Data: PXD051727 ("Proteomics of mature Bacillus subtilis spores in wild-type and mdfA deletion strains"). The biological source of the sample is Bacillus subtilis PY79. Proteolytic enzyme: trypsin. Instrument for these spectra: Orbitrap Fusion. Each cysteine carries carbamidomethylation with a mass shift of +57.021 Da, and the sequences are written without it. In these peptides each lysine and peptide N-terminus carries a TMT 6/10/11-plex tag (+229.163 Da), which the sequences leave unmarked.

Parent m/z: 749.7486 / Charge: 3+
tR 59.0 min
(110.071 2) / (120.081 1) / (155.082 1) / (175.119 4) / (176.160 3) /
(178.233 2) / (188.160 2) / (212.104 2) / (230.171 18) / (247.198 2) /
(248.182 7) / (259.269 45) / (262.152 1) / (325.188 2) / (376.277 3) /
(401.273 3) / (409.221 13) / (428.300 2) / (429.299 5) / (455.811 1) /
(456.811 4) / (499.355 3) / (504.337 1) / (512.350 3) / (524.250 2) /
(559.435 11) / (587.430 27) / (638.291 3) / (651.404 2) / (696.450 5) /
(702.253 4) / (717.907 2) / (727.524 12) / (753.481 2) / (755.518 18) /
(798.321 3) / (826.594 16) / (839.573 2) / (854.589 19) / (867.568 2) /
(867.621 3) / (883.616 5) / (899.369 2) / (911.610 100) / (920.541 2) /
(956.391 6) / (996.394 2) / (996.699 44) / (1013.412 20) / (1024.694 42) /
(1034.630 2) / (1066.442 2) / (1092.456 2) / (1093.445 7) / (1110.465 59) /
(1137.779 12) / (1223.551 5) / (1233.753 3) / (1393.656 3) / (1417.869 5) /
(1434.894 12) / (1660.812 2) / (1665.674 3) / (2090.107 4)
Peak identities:
175.119: y1+ +R
262.152: y2+ +S
409.221: y3+ +F
524.250: y4+ +D
638.291: y5+ +N
798.321: y6+ +C
899.369: y7+ +T
956.391: y8+ +G
1013.412: y9+ +G
1110.465: y10+ +P
1223.551: y11+ +L
1393.656: y13+ +GI
1660.812: y16+ +PAV
587.430: b1+ +K
755.518: b3+ +PA
854.589: b4+ +V
911.610: b5+ +G
1024.694: b6+ +I
1137.779: b7+ +L
996.394: y9-NH3+
1092.456: y10-H2O+
1093.445: y10-NH3+
504.337: b6-NH3++
559.435: a1+
727.524: a3+
826.594: a4+
883.616: a5+
996.699: a6+
155.082: internal PG
212.104: internal PGG
325.188: internal PAVG
120.081: imm F
230.171: whole tag
Candidate sequences:
1. KPAVGILPGGTCNDFSR | secure
Modified residues: only the fixed ones
Share of listed intensity explained: 77%
Cleavages seen: 15 of 16
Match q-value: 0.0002
Residues whose order the peaks leave open: P2-A3